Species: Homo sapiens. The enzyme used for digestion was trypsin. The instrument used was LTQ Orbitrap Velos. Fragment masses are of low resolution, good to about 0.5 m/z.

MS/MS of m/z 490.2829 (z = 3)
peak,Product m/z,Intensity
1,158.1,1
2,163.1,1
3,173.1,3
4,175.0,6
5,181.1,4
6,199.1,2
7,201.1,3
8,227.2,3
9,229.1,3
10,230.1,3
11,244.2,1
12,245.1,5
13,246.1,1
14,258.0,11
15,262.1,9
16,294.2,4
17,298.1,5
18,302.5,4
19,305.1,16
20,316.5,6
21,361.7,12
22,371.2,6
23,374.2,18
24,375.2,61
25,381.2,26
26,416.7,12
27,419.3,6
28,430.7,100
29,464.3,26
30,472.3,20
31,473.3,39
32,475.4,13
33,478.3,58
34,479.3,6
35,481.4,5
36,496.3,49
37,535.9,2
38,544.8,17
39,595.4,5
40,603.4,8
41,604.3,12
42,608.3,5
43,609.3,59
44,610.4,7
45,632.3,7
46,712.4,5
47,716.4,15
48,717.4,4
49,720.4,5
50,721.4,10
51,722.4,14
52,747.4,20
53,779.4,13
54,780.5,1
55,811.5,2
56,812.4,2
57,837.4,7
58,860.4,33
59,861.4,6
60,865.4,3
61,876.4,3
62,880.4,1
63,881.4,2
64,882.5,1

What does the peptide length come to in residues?
12 residues in total.

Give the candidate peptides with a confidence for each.
VR[Label:13C(6)]PC[Carbamidomethyl]IDLIDSLR[Label:13C(6)] [near certain]

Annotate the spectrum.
{"y(1)": 181.1, "b(2)-NH3": 245.1, "b(2)": 262.1, "y(2)": 294.2, "y(5)++": 305.1, "y(6)++": 361.7, "b(6)++": 374.2, "y(3)": 381.2, "y(7)++": 419.3, "b(7)++": 430.7, "b(8)-H2O++ or y(4)-H2O": 478.3, "y(4)": 496.3, "b(9)++": 544.8, "y(10)++ or a(5)": 604.3, "y(5)": 609.3, "y(5) M+1": 610.4, "b(5)": 632.3, "y(6)": 722.4, "b(6)": 747.4, "y(7)": 837.4, "b(7)": 860.4, "b(7) M+1": 861.4}

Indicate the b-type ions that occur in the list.
b2, b5, b6, b7 and b9.

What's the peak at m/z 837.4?
Ion y(7) is the peak at m/z 837.4: the last 7 residues (DLIDSLR), charge 1+.